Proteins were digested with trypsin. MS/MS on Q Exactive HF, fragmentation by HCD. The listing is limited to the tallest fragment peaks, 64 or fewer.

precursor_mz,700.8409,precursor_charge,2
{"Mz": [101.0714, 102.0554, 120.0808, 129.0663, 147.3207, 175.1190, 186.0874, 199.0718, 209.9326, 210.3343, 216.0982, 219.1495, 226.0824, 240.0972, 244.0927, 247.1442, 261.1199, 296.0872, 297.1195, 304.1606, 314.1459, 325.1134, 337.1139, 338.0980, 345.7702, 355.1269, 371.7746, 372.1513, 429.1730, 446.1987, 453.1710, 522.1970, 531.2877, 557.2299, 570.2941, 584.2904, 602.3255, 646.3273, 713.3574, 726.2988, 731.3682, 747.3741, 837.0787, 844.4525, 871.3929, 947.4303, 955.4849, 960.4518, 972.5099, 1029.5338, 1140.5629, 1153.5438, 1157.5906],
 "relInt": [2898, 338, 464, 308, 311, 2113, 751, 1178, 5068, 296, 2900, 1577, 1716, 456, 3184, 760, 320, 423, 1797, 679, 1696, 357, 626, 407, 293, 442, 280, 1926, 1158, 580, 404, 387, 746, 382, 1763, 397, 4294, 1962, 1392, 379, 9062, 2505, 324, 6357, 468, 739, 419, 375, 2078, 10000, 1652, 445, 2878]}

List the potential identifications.
1) NEQGQIEANLER (99%)

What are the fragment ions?
101.0714  imm Q
102.0554  imm E
175.1190  y1
186.0874  int. QG
216.0982  a2
226.0824  b2-H2O
244.0927  b2
304.1606  y2
314.1459  int. QGQ
355.1269  b3-NH3
372.1513  b3
429.1730  b4
531.2877  y4
557.2299  b5
570.2941  y10-H2O^2
602.3255  y5
713.3574  y6-H2O
731.3682  y6
844.4525  y7
955.4849  y8-NH3
972.5099  y8
1029.5338  y9
1140.5629  y10-NH3
1157.5906  y10

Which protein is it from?
Slr0058 protein (slr0058, Q55149), residues 91 to 102.